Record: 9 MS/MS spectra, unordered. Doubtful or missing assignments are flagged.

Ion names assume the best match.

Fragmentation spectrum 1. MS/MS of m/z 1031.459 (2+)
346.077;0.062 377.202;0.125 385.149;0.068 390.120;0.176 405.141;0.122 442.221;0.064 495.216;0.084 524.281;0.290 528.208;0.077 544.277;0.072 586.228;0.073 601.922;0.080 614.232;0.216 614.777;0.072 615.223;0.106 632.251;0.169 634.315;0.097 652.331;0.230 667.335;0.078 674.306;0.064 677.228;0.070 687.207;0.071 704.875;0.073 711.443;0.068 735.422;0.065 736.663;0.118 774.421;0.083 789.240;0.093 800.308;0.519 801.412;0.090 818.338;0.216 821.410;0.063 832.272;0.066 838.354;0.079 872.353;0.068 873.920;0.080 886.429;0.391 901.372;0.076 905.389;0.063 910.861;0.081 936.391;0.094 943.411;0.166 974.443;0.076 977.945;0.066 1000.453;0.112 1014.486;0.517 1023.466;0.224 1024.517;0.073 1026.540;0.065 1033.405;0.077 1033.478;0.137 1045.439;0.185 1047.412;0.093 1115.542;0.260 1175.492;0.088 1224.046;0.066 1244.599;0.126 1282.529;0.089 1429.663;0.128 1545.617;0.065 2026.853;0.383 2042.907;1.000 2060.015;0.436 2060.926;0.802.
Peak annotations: 377.202 y3 | 385.149 b3-NH3 | 524.281 y4 | 614.232 b5-NH3 | 634.315 y5-H2O | 652.331 y5 | 800.308 b6-NH3 | 886.429 y7 | 901.372 y14-H2O²⁺ | 1014.486 y8 | 1047.412 b8 | 1115.542 y9 | 1175.492 b9 | 1244.599 y10
Candidate sequences:
1. QLC[+57.0215]DNWETQSFQFTEK with an M+1 precursor (good)
Formula: C90H129N23O31S
Share of listed intensity explained: 31%
Protein's organism: Mus musculus
Measured neutral mass: 2060.903 Da (M+1 peak)

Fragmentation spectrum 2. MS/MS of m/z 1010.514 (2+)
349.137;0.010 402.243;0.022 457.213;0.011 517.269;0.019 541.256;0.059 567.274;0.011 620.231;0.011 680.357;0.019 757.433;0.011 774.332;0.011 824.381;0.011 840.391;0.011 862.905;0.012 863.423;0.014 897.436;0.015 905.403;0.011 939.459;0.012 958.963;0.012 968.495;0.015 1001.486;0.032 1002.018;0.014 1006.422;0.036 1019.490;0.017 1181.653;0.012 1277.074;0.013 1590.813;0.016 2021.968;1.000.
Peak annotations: 402.243 y4 | 517.269 y5 | 567.274 b5 | 680.357 b6 | 840.391 b7 | 939.459 b8 | 968.495 y10 | 1002.018 precursor-NH3²⁺ | 1590.813 y15
Candidate sequences:
1. INMAHLC[+57.0215]VIGSHAVN[+0.9840]GVAR (good)
Formula: C85H142N28O25S2
Share of listed intensity explained: 10%
Protein's organism: Mus musculus
Measured neutral mass: 2019.013 Da

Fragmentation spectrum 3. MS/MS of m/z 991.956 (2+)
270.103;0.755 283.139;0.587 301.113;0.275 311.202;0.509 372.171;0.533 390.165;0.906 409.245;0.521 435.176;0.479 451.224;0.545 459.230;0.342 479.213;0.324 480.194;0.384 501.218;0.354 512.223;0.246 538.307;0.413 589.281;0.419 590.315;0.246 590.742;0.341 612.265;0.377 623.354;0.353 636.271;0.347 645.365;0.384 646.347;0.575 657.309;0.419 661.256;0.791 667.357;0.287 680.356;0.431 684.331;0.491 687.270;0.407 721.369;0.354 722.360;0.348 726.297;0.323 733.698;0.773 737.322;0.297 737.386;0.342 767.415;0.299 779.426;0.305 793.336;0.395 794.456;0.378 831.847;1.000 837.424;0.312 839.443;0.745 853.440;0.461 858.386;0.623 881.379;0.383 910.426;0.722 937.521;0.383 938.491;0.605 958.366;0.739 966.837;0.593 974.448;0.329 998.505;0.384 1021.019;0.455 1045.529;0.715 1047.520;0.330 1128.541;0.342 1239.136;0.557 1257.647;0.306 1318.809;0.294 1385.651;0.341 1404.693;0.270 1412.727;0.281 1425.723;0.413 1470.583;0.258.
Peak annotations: 684.331 y12-NH3²⁺ | 722.360 y6 | 726.297 b6 | 910.426 y8 | 1128.541 y10
Candidate sequences:
1. ASEYFQQAFSTAMELMK with an M+1 precursor (speculative)
2. ASEYFQQ[+0.9840]AFSTAMELMK (speculative)
The 1 Da shift has two readings: isotope or deamidation.
Measured neutral mass: 1981.897 Da (M+1 peak)

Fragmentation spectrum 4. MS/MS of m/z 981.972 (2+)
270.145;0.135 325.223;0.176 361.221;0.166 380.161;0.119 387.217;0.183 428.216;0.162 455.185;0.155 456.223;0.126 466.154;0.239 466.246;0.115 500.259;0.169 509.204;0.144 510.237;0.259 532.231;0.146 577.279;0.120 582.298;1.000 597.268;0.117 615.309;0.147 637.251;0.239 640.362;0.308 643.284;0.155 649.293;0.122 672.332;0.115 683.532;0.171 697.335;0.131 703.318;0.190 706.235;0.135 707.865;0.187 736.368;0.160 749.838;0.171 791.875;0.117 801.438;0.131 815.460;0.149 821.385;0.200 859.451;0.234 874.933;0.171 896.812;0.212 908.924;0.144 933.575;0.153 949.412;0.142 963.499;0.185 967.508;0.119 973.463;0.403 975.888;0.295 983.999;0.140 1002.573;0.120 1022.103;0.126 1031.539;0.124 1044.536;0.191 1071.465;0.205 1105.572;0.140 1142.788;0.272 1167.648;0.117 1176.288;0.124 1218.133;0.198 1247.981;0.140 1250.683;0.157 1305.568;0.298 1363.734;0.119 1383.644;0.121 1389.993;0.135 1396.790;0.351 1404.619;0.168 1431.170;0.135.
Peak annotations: 270.145 b3-H2O | 697.335 y5 | 973.463 precursor-NH3²⁺ | 1071.465 y8 | 1305.568 y10
Candidate sequences:
1. TSVLGTVSFENMDPFYR (good)
Formula: C88H131N21O28S
Share of listed intensity explained: 10%
Protein's organism: Mus musculus
Measured neutral mass: 1961.929 Da
Peptide ends: one end was not made by the enzyme

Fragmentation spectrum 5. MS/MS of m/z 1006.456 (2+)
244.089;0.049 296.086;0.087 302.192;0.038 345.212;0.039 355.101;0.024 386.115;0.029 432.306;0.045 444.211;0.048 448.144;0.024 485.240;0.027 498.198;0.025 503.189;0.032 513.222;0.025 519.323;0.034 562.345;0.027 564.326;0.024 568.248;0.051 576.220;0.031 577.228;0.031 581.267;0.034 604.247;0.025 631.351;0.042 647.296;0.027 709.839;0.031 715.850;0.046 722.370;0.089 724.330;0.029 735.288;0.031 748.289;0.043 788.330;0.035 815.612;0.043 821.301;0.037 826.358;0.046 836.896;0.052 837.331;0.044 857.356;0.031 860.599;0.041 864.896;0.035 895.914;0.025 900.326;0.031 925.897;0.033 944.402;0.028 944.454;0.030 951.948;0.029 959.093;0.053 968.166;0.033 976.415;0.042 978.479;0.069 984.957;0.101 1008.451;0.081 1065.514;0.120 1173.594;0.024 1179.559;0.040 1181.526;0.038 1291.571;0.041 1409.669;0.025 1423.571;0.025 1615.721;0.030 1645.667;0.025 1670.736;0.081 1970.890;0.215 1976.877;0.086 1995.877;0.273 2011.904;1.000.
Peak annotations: 244.089 b3 | 503.189 b5 | 562.345 y4 | 604.247 b6 | 722.370 y5 | 826.358 y13-H2O²⁺ | 978.479 y7 | 1065.514 y8 | 1179.559 y9 | 2011.904 precursor
Candidate sequences:
1. GEGVC[+57.0215]TTQNSQQC[+57.0215]MLKK[+43.0058] (speculative)
2. GEGVC[+57.0215]TTQNSQQC[+57.0215]MLK[+43.0058]K (speculative)
The peaks do not settle the modification site.
Measured neutral mass: 2010.897 Da

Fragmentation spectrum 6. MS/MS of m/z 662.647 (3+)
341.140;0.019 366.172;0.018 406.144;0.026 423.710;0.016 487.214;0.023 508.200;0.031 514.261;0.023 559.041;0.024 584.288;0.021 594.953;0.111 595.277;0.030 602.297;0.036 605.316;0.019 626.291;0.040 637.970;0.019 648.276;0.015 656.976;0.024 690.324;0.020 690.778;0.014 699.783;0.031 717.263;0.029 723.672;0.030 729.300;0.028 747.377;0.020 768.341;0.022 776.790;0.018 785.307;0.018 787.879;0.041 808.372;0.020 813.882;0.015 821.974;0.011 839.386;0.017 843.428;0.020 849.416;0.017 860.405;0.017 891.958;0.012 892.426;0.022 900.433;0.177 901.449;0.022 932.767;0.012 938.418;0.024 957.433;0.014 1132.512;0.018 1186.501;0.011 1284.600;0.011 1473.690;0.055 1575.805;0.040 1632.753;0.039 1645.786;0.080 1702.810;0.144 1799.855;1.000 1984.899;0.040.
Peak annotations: 595.277 y12²⁺ | 656.976 precursor-NH3³⁺ | 787.879 y16²⁺ | 900.433 y19²⁺ | 938.418 y9 | 1132.512 y11 | 1473.690 y15 | 1645.786 y17 | 1702.810 y18 | 1799.855 y19
Candidate sequences:
1. GEPGATGVQGPPGPAGEEGKR plus a potassium ion in place of a proton (+37.956 Da), site not determined (tentative)
Measured neutral mass: 1984.919 Da

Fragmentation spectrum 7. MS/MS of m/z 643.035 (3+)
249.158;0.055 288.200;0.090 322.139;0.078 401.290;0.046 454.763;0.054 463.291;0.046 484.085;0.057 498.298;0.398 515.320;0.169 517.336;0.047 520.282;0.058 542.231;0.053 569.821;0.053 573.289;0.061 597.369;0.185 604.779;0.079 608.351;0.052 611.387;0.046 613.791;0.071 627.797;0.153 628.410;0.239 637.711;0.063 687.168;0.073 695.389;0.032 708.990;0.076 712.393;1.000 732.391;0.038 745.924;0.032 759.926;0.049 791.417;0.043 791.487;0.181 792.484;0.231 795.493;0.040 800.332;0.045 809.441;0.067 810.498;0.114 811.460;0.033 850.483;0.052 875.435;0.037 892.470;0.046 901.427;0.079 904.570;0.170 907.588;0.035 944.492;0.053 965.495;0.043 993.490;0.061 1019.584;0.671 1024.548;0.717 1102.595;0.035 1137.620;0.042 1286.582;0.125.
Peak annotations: 288.200 y2 | 401.290 y3 | 454.763 b8²⁺ | 498.298 b4 | 515.320 y4 | 597.369 b5 | 608.351 y10²⁺ | 611.387 y5-NH3 | 628.410 y5 | 712.393 b6 | 791.487 y6 | 809.441 b7 | 811.460 b14-H2O²⁺ | 904.570 y7 | 1019.584 y8
Candidate sequences:
1. RVEIVDPVDIYLNLLR (firm)
Formula: C88H147N23O25
Share of listed intensity explained: 53%
Protein's organism: Mus musculus
Measured neutral mass: 1926.083 Da
Peptide ends: one end was not made by the enzyme

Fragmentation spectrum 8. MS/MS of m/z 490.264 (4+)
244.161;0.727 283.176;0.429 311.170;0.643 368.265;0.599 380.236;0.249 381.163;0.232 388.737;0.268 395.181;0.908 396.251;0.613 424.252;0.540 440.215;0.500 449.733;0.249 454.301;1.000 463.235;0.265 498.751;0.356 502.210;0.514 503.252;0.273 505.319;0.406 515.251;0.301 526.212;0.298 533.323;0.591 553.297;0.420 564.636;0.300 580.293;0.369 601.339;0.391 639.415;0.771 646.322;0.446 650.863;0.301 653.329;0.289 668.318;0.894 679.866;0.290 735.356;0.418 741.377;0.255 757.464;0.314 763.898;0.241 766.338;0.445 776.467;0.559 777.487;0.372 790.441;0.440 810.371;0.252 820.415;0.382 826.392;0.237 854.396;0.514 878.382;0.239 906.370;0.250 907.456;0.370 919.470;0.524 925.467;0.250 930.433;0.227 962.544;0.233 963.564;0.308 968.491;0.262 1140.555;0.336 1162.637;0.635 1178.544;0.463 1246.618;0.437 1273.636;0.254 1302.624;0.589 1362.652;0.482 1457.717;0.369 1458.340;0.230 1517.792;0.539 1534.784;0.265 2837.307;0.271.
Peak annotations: 244.161 y2 | 283.176 GKP internal | 311.170 b4-H2O | 380.236 y7-NH3²⁺ | 381.163 WHG internal | 388.737 y7²⁺ | 395.181 AWH internal | 424.252 b5-H2O | 454.301 y4 | 463.235 b9²⁺ | 498.751 b10²⁺ | 553.297 b6-H2O | 639.415 y6 | 668.318 b7 | 776.467 y7 | 907.456 b9-H2O | 925.467 b9 | 962.544 y8 | 1162.637 y10 | 1302.624 b12-NH3
Candidate sequences:
1. GITGIED[-18.0106]KEAWHGKPLPK (speculative)
2. GIT[-18.0106]GIEDKEAWHGKPLPK (speculative)
3. GITGIE[-18.0106]DKEAWHGKPLPK (speculative)
4. GITGIEDKE[-18.0106]AWHGKPLPK (speculative)
The peaks do not settle the modification site.
Protein's organism: Mus musculus
Measured neutral mass: 1957.027 Da

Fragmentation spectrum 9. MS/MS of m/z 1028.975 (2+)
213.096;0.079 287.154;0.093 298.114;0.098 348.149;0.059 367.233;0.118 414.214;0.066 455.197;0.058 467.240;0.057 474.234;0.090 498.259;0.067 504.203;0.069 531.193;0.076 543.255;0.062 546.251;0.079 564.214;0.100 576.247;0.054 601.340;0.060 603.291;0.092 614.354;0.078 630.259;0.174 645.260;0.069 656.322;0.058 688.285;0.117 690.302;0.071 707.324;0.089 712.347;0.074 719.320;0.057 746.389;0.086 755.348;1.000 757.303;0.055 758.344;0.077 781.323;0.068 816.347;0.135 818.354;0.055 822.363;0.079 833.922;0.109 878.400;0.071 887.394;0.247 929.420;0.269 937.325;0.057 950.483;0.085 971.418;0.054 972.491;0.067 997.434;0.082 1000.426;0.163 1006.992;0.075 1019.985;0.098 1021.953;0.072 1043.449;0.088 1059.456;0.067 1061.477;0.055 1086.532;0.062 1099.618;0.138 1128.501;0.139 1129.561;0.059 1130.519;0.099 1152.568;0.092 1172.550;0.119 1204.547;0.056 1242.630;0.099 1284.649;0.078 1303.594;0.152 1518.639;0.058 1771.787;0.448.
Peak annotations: 213.096 y2 | 414.214 b3 | 498.259 y5 | 543.255 PC[+57.0215]SVV internal | 688.285 b6 | 755.348 y7 | 816.347 b7 | 822.363 y15²⁺ | 929.420 b8 | 1019.985 precursor-H2O²⁺ | 1128.501 y10 | 1771.787 y16
Candidate sequences:
1. VWQC[+57.0215]GGQLEIMPC[+57.0215]SVVGH (good)
Formula: C88H137N25O26S3
Share of listed intensity explained: 37%
Protein's organism: Mus musculus
Measured neutral mass: 2055.935 Da
Peptide ends: one end was not made by the enzyme

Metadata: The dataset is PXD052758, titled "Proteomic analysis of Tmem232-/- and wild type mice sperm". Sample: Mus musculus. The enzyme used for digestion was trypsin. Source instrument: timsTOF Pro. Fragment m/z values are singly charged equivalents where a charge could be assigned, and as recorded otherwise.